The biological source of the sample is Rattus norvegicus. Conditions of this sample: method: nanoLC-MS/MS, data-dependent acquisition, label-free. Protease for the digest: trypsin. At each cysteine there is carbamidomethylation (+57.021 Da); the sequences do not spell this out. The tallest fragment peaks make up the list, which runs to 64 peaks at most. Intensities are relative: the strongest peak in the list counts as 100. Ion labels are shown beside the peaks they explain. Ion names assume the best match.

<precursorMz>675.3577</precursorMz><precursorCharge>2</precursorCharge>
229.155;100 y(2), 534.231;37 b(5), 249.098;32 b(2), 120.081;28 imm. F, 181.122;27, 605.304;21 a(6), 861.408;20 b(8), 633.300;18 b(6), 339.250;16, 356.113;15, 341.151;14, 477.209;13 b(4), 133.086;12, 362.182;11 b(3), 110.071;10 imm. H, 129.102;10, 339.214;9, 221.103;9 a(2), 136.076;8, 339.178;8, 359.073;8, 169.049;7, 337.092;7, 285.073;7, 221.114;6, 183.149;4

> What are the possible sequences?
[-17.0265]-QHLDGVLDFLPL
Reliability: 99%

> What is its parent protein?
Complement C2 (C2, A0A8J8YKQ8), residues 787 to 798 (not unique: other genes encoding it, 1).